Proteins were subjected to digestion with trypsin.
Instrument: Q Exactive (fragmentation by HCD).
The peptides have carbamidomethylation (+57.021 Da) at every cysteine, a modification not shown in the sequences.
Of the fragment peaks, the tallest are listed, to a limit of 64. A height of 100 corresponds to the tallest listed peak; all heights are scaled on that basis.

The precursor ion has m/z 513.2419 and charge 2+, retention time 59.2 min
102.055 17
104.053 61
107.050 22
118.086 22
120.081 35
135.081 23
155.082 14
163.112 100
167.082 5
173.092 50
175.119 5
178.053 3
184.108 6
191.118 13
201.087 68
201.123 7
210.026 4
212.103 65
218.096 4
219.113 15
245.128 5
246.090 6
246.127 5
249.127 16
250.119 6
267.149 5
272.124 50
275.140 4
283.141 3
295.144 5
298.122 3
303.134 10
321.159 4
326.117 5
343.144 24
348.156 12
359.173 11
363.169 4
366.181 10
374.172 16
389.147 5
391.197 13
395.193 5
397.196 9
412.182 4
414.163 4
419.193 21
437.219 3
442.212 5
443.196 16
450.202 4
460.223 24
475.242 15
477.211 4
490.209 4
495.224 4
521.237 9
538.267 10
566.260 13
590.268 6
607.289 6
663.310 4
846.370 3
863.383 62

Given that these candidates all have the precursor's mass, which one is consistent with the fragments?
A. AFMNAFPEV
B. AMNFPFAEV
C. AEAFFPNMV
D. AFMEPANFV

The peptide is AEAFFPNMV (C).

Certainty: firm, 99%
Fragment assignments:
118.086: y1
249.127: y2
363.169: y3
460.223: y4
607.289: y5
201.087: b2
272.124: b3
419.193: b4
566.260: b5
663.310: b6
442.212: y4-H2O
443.196: y4-NH3
590.268: y5-NH3
173.092: a2
391.197: a4
538.267: a5
343.144: PNM internal
348.156: EAF internal
359.173: FPN internal
366.181: AFF internal
490.209: FPNM internal
495.224: EAFF internal
102.055: imm(E)
104.053: imm(M)
120.081: imm(F)